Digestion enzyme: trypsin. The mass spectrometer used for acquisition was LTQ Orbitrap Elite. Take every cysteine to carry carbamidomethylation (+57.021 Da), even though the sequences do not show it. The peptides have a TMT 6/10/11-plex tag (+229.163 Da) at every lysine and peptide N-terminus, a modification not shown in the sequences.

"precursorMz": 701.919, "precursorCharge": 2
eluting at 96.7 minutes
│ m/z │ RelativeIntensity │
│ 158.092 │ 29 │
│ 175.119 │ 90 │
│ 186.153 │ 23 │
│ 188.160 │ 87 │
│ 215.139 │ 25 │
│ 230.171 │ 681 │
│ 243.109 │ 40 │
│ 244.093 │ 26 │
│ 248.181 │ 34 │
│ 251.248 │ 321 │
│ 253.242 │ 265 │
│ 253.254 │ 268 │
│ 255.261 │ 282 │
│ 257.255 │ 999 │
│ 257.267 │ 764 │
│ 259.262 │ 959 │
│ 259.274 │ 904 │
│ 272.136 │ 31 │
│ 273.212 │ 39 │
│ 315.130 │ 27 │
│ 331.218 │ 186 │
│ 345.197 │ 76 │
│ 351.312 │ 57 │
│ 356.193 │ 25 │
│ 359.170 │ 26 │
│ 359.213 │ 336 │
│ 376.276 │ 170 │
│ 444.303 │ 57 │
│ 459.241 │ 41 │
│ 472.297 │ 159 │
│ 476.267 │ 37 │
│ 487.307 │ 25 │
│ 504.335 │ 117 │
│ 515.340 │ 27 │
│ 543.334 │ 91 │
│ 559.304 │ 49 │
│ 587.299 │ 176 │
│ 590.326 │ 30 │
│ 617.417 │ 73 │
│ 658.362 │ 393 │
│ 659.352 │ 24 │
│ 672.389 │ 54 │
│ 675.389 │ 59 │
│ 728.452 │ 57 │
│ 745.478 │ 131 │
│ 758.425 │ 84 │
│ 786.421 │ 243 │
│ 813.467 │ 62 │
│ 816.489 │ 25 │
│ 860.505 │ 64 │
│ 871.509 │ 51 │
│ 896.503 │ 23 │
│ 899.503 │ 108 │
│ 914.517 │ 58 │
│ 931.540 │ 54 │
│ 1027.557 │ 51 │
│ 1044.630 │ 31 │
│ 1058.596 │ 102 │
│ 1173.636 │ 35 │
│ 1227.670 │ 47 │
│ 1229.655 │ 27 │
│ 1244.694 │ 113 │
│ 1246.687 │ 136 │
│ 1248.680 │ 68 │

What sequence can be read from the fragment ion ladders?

At charge 2+, a precursor m/z of 701.919 gives a neutral mass of 1401.823 Da.

y series, read from the C-terminus, beginning at water plus a proton (19.018):
y1 376.276: +357.258 = K(+229.16)
y2 504.335: +128.059 = Q
y3 617.417: +113.082 = L/I
y4 745.478: +128.061 = Q
y5 860.505: +115.027 = D
y6 931.540: +71.035 = A
y7 1044.630: +113.090 = L/I
Remainder from the last y ion to MH+: 358.20 = E with the terminal +229.16

b ions: N-terminus first, starting mass one proton (1.007):
b1 359.213: +358.206 = E with the terminal +229.16
b2 472.297: +113.084 = L/I
b3 543.334: +71.037 = A
b4 658.362: +115.028 = D
b5 786.421: +128.059 = Q
b6 899.503: +113.082 = L/I
b7 1027.557: +128.054 = Q
Spacing between the final b ion and MH+ minus water: 357.26 = K(+229.16)

The spectrum matches ELADQLQK, whose calculated mass is 1401.823 Da. Telling L from I takes more than these masses.

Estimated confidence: almost certain
Fragment matches: intact tag 230.17, internal ADQ 315.13, a1 331.22, b1 359.21, y1 376.28, a2 444.30, b2 472.30, y2-17 487.31, y2 504.34, a3 515.34, b3 543.33, y3 617.42, b4 658.36, y4-17 728.45, y4 745.48, a5 758.43, b5 786.42, y5 860.51, a6 871.51, b6 899.50, y6-17 914.52, y6 931.54, b7 1027.56, y7 1044.63
Likely co-fragmented peptide: DNQLITISNR/2 at m/z 701.90, with y1 175.12, b2 459.24, b3 587.30, y5 590.33, b5 813.47, y9 1058.60